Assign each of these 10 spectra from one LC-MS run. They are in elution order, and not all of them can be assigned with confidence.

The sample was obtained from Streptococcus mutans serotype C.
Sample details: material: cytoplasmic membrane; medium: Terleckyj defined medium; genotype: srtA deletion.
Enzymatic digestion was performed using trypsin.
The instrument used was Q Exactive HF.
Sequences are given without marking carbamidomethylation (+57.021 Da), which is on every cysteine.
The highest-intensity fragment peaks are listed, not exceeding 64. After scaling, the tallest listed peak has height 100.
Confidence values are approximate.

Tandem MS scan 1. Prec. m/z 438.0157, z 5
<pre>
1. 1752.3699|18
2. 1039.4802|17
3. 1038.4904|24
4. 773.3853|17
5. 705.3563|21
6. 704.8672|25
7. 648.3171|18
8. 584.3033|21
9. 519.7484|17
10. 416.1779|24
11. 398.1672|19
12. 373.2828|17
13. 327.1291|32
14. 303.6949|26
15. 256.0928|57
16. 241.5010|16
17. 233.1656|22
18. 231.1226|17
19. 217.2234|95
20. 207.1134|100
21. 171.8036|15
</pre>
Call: N(deam)GTAAQSFLEKHQDKYGYK
Est. probability: 0.90
Calculated monoisotopic mass: 2185.0440 Da
Taxon: Streptococcus mutans
Residues the ladder does not order: N1-A5, Q6-F8, E10-K11, H12-Q13, D14-K19
Annotation:
ion	m/z
b3-H2O	256.0928
b4-H2O	327.1291
b5-H2O	398.1672
b5	416.1779
y8 2+	519.7484
y10 2+	648.3171
y11 2+	704.8672
y6	773.3853
y8	1038.4904

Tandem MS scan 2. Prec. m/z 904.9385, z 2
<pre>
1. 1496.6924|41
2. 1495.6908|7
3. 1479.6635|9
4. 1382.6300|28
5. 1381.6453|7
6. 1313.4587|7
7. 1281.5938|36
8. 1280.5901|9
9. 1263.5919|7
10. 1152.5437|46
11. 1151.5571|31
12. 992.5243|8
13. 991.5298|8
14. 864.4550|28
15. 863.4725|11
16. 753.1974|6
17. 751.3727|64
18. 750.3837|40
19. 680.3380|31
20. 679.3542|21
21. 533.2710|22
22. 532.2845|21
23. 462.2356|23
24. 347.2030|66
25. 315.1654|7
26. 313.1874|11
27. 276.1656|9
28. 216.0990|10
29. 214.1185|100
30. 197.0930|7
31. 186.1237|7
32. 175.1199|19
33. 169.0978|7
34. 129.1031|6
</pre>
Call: VNVNTECQIAFAN(deam)ATR
Est. probability: 0.98
Calculated monoisotopic mass: 1807.8523 Da
Taxon: Streptococcus mutans
Residues the ladder does not order: V1-N2
Annotation:
ion	m/z
y1	175.1199
a2	186.1237
b2-NH3	197.0930
b2	214.1185
NT internal	216.0990
y2	276.1656
b3	313.1874
VNT internal	315.1654
y3	347.2030
y4	462.2356
y5	533.2710
y6	680.3380
y7	751.3727
y8	864.4550
y9	992.5243
y10	1152.5437
y11-H2O	1263.5919
y11	1281.5938
y12	1382.6300
y13-NH3	1479.6635
y13	1496.6924

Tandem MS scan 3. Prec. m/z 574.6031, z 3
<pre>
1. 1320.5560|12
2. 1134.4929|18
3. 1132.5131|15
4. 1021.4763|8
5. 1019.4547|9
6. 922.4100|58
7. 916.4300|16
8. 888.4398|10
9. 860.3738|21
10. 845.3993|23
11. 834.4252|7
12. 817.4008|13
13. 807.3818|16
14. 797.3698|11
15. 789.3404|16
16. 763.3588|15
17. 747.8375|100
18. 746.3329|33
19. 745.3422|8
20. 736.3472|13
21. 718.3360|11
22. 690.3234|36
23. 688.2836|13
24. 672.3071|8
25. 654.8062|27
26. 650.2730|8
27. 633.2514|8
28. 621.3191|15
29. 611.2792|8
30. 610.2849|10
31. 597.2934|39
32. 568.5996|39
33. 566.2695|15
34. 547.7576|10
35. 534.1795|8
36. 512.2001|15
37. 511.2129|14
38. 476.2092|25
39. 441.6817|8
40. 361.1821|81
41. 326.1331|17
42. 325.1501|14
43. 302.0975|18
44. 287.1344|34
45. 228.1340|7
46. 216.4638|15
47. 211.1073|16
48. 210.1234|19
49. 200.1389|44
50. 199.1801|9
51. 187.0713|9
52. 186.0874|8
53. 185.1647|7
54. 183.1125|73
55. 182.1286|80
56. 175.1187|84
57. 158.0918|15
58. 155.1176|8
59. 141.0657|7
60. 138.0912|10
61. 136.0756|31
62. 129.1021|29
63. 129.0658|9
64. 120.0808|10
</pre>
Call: QVDADVLVATDPDADR with a sodium ion in place of a proton (+21.982 Da) (unlocalised)
Est. probability: 0.90
Taxon: Streptococcus mutans
Annotation:
ion	m/z
y1-NH3	158.0918
y1	175.1187
DA internal	187.0713
a2	200.1389
b2-H2O	210.1234
b2-NH3	211.1073
b2	228.1340
y5 2+	287.1344
DAD internal	302.0975
b3-H2O	325.1501
b3-NH3	326.1331
y3	361.1821
y4	476.2092
b5-NH3	534.1795
parent-H2O 3+	568.5996
b6-NH3	633.2514
b6	650.2730
y12 2+	654.8062
y6	688.2836
y13 2+	690.3234
b7-H2O	745.3422
b7-NH3	746.3329
y14 2+	747.8375
b7	763.3588
y7	789.3404
y15 2+	797.3698
b8-NH3	845.3993
y8	860.3738
b9-NH3	916.4300
b11-NH3	1132.5131

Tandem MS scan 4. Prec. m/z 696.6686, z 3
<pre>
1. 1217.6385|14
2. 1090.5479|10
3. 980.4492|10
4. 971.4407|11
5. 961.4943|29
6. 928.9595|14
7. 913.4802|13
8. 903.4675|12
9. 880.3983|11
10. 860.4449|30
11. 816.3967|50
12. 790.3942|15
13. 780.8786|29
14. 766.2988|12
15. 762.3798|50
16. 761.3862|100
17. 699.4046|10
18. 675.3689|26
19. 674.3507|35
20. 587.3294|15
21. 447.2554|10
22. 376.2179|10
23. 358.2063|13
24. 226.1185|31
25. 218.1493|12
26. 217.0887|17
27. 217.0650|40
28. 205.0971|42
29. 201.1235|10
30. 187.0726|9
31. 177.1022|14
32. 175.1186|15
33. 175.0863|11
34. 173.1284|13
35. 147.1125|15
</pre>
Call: GSSPQASEITFTVSSNGQLR + a sodium ion in place of a proton (+21.982 Da) (site open)
Est. probability: 0.90
Taxon: Streptococcus mutans
Annotation:
ion	m/z
TV-CO internal	173.1284
y1	175.1186
TV internal	201.1235
PQ internal	226.1185
y5	587.3294
y6	674.3507
y7	761.3862
b8	766.2988
y14 2+	780.8786
y15 2+	816.3967
y8	860.4449
y17 2+	928.9595
y9	961.4943
y10-H2O	1090.5479

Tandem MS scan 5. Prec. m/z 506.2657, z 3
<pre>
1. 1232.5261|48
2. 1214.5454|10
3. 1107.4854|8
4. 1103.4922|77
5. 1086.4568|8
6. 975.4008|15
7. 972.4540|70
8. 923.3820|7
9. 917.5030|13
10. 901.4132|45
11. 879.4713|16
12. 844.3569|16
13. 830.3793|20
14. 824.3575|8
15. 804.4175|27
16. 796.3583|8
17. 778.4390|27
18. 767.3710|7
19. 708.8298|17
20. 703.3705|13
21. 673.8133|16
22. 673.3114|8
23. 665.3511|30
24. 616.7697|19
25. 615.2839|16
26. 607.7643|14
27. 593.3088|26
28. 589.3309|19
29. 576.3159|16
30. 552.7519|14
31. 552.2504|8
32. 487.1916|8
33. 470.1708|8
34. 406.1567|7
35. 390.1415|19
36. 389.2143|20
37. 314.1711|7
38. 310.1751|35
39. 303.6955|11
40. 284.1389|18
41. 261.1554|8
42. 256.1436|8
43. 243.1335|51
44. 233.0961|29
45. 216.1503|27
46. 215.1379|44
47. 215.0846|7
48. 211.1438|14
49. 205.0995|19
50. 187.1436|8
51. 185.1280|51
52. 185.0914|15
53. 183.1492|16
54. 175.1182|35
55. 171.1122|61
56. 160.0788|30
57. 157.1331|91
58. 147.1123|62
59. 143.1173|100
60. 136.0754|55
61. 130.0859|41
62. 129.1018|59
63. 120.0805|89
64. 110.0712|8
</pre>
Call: SGMNPLITNSLVN(deam)R
Est. probability: 0.90
Calculated monoisotopic mass: 1515.7715 Da
Residues the ladder does not order: S1-N4, S10-L11, V12-N13
Annotation:
ion	m/z
y1	175.1182
y3	389.2143
b4	390.1415
b5-NH3	470.1708
b5	487.1916
y5	589.3309
y6	703.3705
y7	804.4175
y8	917.5030

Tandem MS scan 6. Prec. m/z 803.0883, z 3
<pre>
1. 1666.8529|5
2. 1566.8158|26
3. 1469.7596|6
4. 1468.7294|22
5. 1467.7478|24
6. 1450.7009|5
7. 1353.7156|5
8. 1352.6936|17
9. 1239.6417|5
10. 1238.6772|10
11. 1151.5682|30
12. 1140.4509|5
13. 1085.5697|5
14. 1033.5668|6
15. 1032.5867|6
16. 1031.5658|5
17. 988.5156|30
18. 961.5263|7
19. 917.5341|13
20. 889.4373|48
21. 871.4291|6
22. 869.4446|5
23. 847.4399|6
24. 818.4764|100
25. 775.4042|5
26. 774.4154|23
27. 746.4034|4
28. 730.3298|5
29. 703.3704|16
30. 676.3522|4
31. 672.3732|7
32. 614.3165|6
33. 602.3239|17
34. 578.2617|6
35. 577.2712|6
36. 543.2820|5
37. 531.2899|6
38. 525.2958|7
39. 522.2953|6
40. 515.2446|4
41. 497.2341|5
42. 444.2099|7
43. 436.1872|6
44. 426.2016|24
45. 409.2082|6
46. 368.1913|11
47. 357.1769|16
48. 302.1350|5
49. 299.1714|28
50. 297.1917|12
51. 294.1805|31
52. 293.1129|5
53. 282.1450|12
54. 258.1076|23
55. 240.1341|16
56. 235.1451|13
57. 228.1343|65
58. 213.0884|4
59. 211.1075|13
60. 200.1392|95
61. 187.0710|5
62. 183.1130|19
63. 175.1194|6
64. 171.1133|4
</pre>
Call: NLASVDAAVVNN(deam)SYAVPAKIDFK
Est. probability: 0.85
Runners-up: NLASVDAAVVN(deam)NSYAVPAKIDFK, probability 0.10
Calculated monoisotopic mass: 2406.2431 Da
Residues the ladder does not order: N1-L2, S4-V9, S13-V16, P17-K19, F22-K23
Annotation under the best match:
ion	m/z
AV internal	171.1133
DA internal	187.0710
a2	200.1392
b2-NH3	211.1075
b2	228.1343
DAA internal	258.1076
b3-NH3	282.1450
y2	294.1805
PAK internal	297.1917
b3	299.1714
SVD internal	302.1350
VDAA internal	357.1769
b4-H2O	368.1913
y3	409.2082
y4	522.2953
PAKIDF internal	672.3732
y14-NH3 2+	775.4042
y7	818.4764
b12-H2O	1151.5682
y11	1238.6772
y12	1353.7156
y13	1467.7478
y14	1566.8158

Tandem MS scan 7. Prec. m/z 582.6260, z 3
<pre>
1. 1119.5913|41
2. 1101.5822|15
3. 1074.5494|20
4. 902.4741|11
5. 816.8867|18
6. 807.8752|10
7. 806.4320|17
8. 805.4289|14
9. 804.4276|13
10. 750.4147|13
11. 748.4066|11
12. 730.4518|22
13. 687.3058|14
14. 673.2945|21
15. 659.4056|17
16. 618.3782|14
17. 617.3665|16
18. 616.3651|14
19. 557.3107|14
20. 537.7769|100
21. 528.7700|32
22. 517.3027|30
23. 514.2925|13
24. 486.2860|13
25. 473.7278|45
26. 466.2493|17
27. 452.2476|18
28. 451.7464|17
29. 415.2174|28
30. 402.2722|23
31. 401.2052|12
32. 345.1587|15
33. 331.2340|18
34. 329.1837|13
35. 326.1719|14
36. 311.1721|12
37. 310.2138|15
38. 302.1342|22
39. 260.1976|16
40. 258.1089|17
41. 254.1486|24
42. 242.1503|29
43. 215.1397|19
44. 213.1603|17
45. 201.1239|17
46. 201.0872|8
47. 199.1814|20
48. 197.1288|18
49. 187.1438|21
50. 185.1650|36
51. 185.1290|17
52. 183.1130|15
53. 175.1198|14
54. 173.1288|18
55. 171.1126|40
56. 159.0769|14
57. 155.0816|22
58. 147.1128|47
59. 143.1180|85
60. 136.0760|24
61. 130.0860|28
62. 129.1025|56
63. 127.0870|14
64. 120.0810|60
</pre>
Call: unknown

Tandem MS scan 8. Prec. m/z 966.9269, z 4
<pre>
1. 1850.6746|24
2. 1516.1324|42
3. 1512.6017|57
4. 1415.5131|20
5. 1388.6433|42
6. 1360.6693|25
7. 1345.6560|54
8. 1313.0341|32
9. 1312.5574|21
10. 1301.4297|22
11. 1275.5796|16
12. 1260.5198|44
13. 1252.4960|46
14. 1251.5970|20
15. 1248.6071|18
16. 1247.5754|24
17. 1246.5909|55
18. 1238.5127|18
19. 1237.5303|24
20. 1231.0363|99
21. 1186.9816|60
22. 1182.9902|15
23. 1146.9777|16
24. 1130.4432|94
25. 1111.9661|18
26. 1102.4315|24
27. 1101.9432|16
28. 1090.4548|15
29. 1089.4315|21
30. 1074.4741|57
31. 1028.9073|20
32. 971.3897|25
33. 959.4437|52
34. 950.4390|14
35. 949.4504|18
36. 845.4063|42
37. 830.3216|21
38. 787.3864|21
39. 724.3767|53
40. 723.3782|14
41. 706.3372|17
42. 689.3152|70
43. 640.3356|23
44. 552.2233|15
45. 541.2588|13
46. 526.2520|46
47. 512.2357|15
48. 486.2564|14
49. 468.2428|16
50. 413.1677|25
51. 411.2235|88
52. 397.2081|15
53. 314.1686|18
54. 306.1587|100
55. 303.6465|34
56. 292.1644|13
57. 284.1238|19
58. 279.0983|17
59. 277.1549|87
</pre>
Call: AIETAGYKPGEEVFLGFDCASSEFYDNGVYDYTK and a sodium ion in place of a proton (+21.982 Da), position not fixed by the fragments
Est. probability: 0.40
Annotation:
ion	m/z
YD internal	279.0983
PGE internal	284.1238
YK internal	292.1644
b3	314.1686
b4-H2O	397.2081
y3	411.2235
PGEE internal	413.1677
b5-H2O	468.2428
b5	486.2564
PGEEV internal	512.2357
y4	526.2520
y5	689.3152
b7	706.3372
y7	845.4063
y8	959.4437
y9	1074.4741
y18 2+	1101.9432
y19 2+	1130.4432
y20 2+	1186.9816
y10	1237.5303
b12	1246.5909
y21 2+	1260.5198
b13	1345.6560
y26 2+	1516.1324

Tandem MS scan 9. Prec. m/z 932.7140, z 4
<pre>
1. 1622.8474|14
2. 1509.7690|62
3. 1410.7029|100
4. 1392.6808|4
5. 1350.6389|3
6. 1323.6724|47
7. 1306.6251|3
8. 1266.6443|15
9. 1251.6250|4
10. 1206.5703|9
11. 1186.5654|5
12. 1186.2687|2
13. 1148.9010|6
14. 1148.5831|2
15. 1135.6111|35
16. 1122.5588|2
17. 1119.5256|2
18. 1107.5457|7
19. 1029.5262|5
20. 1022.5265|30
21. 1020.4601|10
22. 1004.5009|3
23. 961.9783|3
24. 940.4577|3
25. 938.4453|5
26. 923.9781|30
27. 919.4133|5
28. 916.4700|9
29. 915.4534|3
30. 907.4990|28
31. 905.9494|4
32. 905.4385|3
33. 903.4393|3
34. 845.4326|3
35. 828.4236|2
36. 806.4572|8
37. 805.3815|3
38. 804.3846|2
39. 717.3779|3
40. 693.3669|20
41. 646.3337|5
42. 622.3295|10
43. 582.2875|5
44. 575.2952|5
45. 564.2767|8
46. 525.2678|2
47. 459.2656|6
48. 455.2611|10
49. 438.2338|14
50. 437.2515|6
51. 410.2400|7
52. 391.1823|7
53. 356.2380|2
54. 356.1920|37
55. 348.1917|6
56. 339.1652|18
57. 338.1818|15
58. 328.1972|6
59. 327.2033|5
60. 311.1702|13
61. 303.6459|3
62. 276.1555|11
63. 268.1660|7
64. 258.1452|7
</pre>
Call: ATLEDIKEREETVGSFITVTQEEALAQAAAIDEK, carrying a sodium ion in place of a proton (+21.982 Da) at an undetermined site
Est. probability: 0.40
Annotation:
ion	m/z
y2-H2O	258.1452
b3-H2O	268.1660
y2	276.1555
y3	391.1823
y5	575.2952
y6	646.3337
y7	717.3779
y15 2+	805.3815
y8-NH3	828.4236
y8	845.4326
b16 2+	903.4393
y17 2+	905.4385
y9	916.4700
y18 2+	961.9783
b27 3+	1004.5009
y21 2+	1107.5457
y22-NH3 2+	1148.5831
y12	1251.6250

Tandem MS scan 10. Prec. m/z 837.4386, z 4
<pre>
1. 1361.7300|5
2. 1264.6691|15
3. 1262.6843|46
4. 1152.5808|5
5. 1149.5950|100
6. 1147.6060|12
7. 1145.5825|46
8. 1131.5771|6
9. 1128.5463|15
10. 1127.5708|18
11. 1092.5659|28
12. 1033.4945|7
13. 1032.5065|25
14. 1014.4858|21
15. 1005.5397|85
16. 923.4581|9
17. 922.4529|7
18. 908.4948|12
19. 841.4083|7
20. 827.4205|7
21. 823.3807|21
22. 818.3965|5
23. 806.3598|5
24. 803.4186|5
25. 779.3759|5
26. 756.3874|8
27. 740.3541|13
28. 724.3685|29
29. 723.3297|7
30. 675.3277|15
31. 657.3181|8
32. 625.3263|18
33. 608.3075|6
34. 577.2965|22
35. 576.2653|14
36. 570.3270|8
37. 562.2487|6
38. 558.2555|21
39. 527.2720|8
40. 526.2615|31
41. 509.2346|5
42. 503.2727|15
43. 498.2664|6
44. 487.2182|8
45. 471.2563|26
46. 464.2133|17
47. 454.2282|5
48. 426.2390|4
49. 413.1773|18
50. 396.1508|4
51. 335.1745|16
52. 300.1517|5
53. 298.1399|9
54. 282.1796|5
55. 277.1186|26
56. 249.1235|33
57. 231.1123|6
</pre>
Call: EFIDAVKN(deam)NIPSNNLVDTVIGSPALFLEGMK
Est. probability: 0.55
Runners-up: EFIDAVKNN(deam)IPSNNLVDTVIGSPALFLEGMK, probability 0.40
Taxon: Streptococcus mutans
Annotation under the best match:
ion	m/z
a2	249.1235
b2	277.1186
PAL internal	282.1796
IDA internal	300.1517
y3	335.1745
PSNN internal	413.1773
y4	464.2133
KN(deam)NI internal	471.2563
b4-H2O	487.2182
y9 2+	503.2727
PSNNL internal	526.2615
b5-H2O	558.2555
b5	576.2653
y5	577.2965
PSNNLV internal	625.3263
b6-H2O	657.3181
b6	675.3277
y6	724.3685
b14 2+	779.3759
b7	803.4186
b15-NH3 2+	827.4205
y8	908.4948
y9	1005.5397
b9-H2O	1014.4858
b9	1032.5065
y10	1092.5659
b10-H2O	1127.5708
b10-NH3	1128.5463
y11-H2O	1131.5771
b10	1145.5825
y11	1149.5950
y12	1262.6843
y13	1361.7300